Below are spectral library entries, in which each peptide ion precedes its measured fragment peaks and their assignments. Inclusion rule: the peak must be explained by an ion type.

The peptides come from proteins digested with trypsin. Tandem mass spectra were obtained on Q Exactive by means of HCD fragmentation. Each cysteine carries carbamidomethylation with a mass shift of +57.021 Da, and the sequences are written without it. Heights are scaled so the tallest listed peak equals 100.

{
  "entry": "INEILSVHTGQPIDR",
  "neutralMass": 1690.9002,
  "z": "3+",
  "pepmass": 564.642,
  "productMz": [175.1189, 200.1394, 211.1078, 228.1343, 357.1760, 453.2326, 462.2383, 546.2871, 555.2884, 611.8314, 685.3627, 786.4109, 923.4659],
  "ab": [80, 54, 39, 93, 79, 63, 44, 92, 44, 64, 88, 100, 71],
  "annotation": ["y1", "a2", "b2-NH3", "b2", "b3", "b4-NH3", "y8(2+)", "y10-H2O(2+)", "y10(2+)", "y11(2+)", "y6", "y7", "y8"]
}
Probability correct: 0.99

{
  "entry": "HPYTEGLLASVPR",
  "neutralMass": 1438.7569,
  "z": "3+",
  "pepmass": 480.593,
  "productMz": [102.0552, 110.0714, 112.0873, 131.0813, 136.0755, 143.1176, 157.1333, 158.0922, 159.0763, 159.1125, 171.1125, 175.1187, 185.1281, 187.1077, 197.1283, 233.1279, 235.1185, 255.1446, 261.1232, 272.1713, 305.6340, 343.1503, 344.1596, 362.1711, 371.2393, 380.1710, 398.1818, 440.2604, 458.2714, 499.2299, 511.2984, 529.3086, 548.2328, 610.2605, 624.3813, 628.2704, 633.3239, 642.3923, 657.2972, 661.3185, 667.2822, 685.2927, 770.3810, 780.3660, 798.3765, 893.4503, 911.4611],
  "ab": [5, 9, 2, 2, 5, 5, 11, 4, 3, 3, 2, 14, 7, 2, 3, 3, 38, 41, 2, 30, 3, 3, 2, 2, 11, 15, 3, 2, 79, 3, 9, 100, 3, 3, 2, 2, 4, 27, 4, 3, 18, 32, 13, 18, 37, 3, 5],
  "annotation": ["immonium E", "immonium H", "immonium R-NH3", "int(AS-CO)", "immonium Y", "int(GL-CO)", "int(LA-CO)", "y1-NH3", "int(AS)", "int(SV-CO)", "int(GL)", "y1", "int(LA)", "int(SV)", "int(VP)", "int(PY-CO)", "b2", "y2-NH3", "int(PY)", "y2", "b5-H2O(2+)", "b6(2+)", "int(PYT-H2O)", "int(PYT)", "y3", "b3-H2O", "b3", "y4-H2O", "y4", "b4", "y5-H2O", "y5", "int(PYTEG)", "b5-H2O", "y6-H2O", "b5", "b12(2+)", "y6", "a6", "int(PYTEGL)", "b6-H2O", "b6", "a7", "b7-H2O", "b7", "b8-H2O", "b8"]
}
Probability correct: 0.99

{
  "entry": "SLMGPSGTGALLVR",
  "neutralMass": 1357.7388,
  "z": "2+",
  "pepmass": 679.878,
  "productMz": [104.0531, 173.1283, 175.1188, 201.1232, 274.1870, 476.7818, 485.7873, 505.2930, 514.2985, 628.4135, 729.4612, 786.4819, 873.5142, 970.5670, 1027.5886],
  "ab": [60, 100, 59, 72, 10, 10, 37, 12, 17, 27, 13, 36, 28, 47, 61],
  "annotation": ["immonium M", "a2", "y1", "b2", "y2", "y10-H2O(2+)", "y10(2+)", "y11-H2O(2+)", "y11(2+)", "y6", "y7", "y8", "y9", "y10", "y11"]
}
Probability correct: 0.99

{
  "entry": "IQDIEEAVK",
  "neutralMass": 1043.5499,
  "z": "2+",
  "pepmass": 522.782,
  "productMz": [84.0447, 84.0812, 86.0968, 101.0711, 102.0551, 129.1021, 130.0862, 147.1126, 201.0867, 201.1230, 214.1548, 225.1229, 229.1177, 242.1494, 243.1337, 244.0923, 246.1806, 259.0920, 312.1180, 317.2176, 330.1288, 340.1496, 357.1763, 358.1602, 428.2498, 429.1965, 446.2599, 457.2342, 487.2026, 557.2942, 575.3066, 688.3854, 803.4130, 914.4460, 931.4719],
  "ab": [3, 5, 100, 2, 2, 7, 4, 9, 1, 3, 2, 7, 2, 9, 1, 4, 4, 3, 2, 6, 4, 2, 3, 2, 1, 1, 5, 6, 3, 1, 5, 4, 17, 5, 5],
  "annotation": ["immonium E-H2O", "immonium K-NH3", "immonium L/I", "immonium Q", "immonium E", "y1-H2O", "y1-NH3", "y1", "int(EA)", "int(DI-CO)", "a2", "b2-NH3", "int(DI)", "b2", "int(IE)", "int(QD)", "y2", "int(EE)", "int(EEA-H2O)", "y3", "int(EEA)", "b3-NH3", "b3", "int(DIE)", "y4-H2O", "int(EEAV)", "y4", "y8-H2O(2+)", "int(DIEE)", "y5-H2O", "y5", "y6", "y7", "y8-NH3", "y8"]
}
Probability correct: 0.99

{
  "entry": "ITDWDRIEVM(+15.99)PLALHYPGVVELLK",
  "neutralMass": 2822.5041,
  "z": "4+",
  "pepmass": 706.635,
  "productMz": [197.1282, 215.1391, 260.1964, 282.1808, 312.1555, 353.2184, 373.2800, 427.7719, 482.2616, 502.3229, 595.3452, 695.3878, 757.4774, 774.9604, 775.4626, 854.5345, 870.4670, 870.7973, 904.1475, 1017.5969, 1128.5684, 1154.6609, 1556.7743],
  "ab": [8, 34, 19, 17, 12, 9, 12, 12, 13, 11, 13, 5, 10, 19, 27, 100, 8, 15, 21, 31, 13, 19, 14],
  "annotation": ["b2-H2O", "b2", "y2", "int(PLA)", "b3-H2O", "int(PGVV)", "y3", "y8(2+)", "int(PGVVE)", "y4", "int(PGVVEL)", "int(PLALHY)", "y7", "y14(2+)", "y14(2+) iso1", "y8", "y22(3+)", "y22(3+) iso1", "y23(3+)", "y9", "b9", "y10", "b13"]
}
Probability correct: 0.99